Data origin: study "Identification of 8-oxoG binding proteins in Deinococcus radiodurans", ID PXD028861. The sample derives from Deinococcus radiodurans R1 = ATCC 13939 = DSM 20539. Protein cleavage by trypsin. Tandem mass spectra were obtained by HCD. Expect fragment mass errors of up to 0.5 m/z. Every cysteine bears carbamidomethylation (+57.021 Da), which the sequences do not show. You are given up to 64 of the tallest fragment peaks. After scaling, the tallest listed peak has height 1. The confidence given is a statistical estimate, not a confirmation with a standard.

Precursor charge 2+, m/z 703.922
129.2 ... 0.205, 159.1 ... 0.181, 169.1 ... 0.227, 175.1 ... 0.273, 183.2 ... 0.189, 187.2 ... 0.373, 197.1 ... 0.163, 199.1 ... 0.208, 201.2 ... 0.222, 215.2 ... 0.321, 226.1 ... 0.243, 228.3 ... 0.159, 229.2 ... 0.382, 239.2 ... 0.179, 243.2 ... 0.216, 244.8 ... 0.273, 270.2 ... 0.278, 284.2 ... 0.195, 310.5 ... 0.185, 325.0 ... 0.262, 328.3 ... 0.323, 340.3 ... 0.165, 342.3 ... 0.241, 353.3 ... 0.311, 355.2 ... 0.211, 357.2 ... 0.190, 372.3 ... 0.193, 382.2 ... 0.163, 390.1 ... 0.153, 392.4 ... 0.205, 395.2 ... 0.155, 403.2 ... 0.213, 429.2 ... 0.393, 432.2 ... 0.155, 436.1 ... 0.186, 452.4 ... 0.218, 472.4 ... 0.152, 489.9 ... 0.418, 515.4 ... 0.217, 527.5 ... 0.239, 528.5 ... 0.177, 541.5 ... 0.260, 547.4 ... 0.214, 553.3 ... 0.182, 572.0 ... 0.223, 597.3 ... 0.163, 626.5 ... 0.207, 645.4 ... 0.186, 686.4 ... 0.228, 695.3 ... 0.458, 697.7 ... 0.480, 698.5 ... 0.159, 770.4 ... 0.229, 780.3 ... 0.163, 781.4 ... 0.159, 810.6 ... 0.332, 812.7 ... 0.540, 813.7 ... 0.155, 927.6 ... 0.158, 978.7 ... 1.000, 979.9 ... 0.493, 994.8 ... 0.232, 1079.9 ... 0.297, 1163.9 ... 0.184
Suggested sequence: LDVTPALAVPGVVR (prob. 0.99)
Modified residues: none | Formula: C64H111N17O18 | Bonds covered: 8 of 13 | Protein match: Xanthine dehydrogenase, C-terminal subunit (DR_A0178, Q9RYX6) | Position in protein: 68-81 | Neutral mass: 1405.829 Da
Fragment assignments: 175.1 = y1+ | 527.5 = y5+ | 626.5 = y6+ | 697.7 = y7+ | 810.6 = y8+ | 978.7 = y10+ | 489.9 = y10++ | 1079.9 = y11+ | 229.2 = b2+ | 328.3 = b3+ | 429.2 = b4+ | 597.3 = b6+ | 201.2 = a2+ | 695.3 = parent-H2O++ | 698.5 = y7+ isotope | 979.9 = y10+ isotope